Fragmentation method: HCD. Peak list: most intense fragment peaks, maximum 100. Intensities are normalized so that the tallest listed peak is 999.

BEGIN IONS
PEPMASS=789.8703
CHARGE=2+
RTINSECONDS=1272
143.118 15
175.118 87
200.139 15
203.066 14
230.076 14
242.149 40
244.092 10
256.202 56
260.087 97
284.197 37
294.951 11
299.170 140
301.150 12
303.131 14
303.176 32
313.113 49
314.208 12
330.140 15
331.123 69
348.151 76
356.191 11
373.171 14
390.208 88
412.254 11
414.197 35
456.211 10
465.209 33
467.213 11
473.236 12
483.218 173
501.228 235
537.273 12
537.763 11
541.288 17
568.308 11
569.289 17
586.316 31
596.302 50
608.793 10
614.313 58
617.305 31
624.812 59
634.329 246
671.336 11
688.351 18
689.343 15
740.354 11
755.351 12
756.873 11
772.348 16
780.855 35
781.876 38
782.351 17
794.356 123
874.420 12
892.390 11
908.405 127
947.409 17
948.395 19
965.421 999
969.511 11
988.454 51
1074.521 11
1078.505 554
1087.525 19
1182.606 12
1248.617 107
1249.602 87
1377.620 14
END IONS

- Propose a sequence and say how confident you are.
  SDGAK(ac)IGNC(cam)PFSQR, probability 99%

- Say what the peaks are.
  143.12 [Imm-K(ac)] | 175.12 [y_1] | 203.07 [b_2] | 242.15 [internal-AK(ac)] | 244.09 [internal-DGA] | 256.20 [internal-K(ac)I-CO] | 260.09 [b_3] | 284.20 [internal-K(ac)I] | 299.17 [internal-GAK(ac)] | 303.13 [a_4] | 303.18 [y_2] | 313.11 [b_4-H2O] | 331.12 [b_4] | 390.21 [y_3] | 412.25 [internal-GAK(ac)I] | 414.20 [internal-DGAK(ac)] | 473.24 [a_5] | 483.22 [y_8^2] | 501.23 [b_5] | 537.27 [y_4] | 586.32 [a_6] | 596.30 [b_6-H2O] | 614.31 [b_6] | 617.31 [y_5-NH3] | 624.81 [y_10^2] | 634.33 [y_5] | 671.34 [b_7] | 780.86 [precursor-H2O^2] | 794.36 [y_6] | 908.41 [y_7] | 947.41 [y_8-H2O] | 948.40 [y_8-NH3] | 965.42 [y_8] | 1078.51 [y_9] | 1248.62 [y_10]

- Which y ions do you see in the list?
  y1, y2, y3, y4, y5, y6, y7, y8, y9 and y10.

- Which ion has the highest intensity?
  That peak, m/z 965.421, is y_8: the last 8 residues (GNCPFSQR), charge 1+.

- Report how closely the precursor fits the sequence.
  Error +0.3 ppm vs. calculated m/z 789.8701.